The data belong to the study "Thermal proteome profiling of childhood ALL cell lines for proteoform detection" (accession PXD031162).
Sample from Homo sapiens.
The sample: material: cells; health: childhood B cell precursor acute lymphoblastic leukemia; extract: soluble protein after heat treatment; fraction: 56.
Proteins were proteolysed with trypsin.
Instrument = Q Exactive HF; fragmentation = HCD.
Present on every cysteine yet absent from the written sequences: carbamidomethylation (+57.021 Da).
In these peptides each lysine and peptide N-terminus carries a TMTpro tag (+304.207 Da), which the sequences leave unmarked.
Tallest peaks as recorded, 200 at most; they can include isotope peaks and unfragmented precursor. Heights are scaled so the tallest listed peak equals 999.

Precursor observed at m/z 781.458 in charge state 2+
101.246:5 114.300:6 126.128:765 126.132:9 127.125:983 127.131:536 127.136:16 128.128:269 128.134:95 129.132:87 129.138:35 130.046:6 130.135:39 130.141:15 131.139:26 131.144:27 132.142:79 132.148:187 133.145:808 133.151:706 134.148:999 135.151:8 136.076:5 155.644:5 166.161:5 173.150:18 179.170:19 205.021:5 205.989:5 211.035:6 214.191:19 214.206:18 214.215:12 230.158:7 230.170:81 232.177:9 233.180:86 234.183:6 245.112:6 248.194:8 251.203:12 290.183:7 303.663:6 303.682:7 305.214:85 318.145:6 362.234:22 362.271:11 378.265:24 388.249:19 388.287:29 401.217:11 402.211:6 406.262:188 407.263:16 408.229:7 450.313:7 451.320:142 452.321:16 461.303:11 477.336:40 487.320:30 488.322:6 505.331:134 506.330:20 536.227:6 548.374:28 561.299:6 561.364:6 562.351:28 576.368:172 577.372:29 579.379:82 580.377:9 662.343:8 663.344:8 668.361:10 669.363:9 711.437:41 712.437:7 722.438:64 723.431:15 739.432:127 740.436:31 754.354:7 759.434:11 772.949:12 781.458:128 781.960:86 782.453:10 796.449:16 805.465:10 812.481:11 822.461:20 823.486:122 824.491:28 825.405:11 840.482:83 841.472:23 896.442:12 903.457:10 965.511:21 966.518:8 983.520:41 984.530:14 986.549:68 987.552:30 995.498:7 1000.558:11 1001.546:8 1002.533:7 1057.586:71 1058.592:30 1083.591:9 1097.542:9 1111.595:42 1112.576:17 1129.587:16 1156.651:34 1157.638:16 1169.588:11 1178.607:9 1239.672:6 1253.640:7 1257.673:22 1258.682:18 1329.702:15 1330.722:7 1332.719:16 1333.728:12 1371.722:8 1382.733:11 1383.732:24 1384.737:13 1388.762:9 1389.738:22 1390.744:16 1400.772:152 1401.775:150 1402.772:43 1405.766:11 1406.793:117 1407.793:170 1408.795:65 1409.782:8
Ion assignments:
y1 +K: 451.320
y2 +Q: 579.379
y3 +E[+14.0157]: 722.438
y4 +T: 823.486
y5 +Y: 986.549
y6 +A: 1057.586
y7 +V: 1156.651
b1 +T: 406.262
b2 +V: 505.331
b3 +A: 576.368
b4 +Y: 739.432
b5 +T: 840.482
b7 +E[+14.0157]Q: 1111.595
y2-NH3: 562.351
b2-H2O: 487.320
b5-H2O: 822.461
a1: 378.265
a2: 477.336
a3: 548.374
a4: 711.437
a5: 812.481
precursor-NH3(2+): 772.949
precursor(2+): 781.458
int TE[+14.0157]: 245.112
imm(Y): 136.076
tag ion: 305.214
tag reporter: 126.128
tag reporter: 126.132
tag reporter: 127.125
tag reporter: 127.131
tag reporter: 127.136
tag reporter: 128.128
tag reporter: 128.134
tag reporter: 129.132
tag reporter: 129.138
tag reporter: 130.135
tag reporter: 130.141
tag reporter: 131.139
tag reporter: 131.144
tag reporter: 132.142
tag reporter: 132.148
tag reporter: 133.145
tag reporter: 133.151
tag reporter: 134.148
tag reporter: 135.151
b1 M+1: 407.263
y1 M+1: 452.321
b2-H2O M+1: 488.322
b2 M+1: 506.330
b3 M+1: 577.372
y2 M+1: 580.377
a4 M+1: 712.437
b4 M+1: 740.436
precursor(2+) M+1: 781.960
y4 M+1: 824.491
y5 M+1: 987.552
y6 M+1: 1058.592
Candidate peptides:
1. TVAYTE[+14.0157]QK (90%)
Theoretical neutral mass: 1560.9009 Da; Matched intensity: 81%; Protein match: Protein disulfide-isomerase A3 (PDIA3, P30101); Residues: 219-226; Taxon: Homo sapiens; Observed mass: 1560.901 Da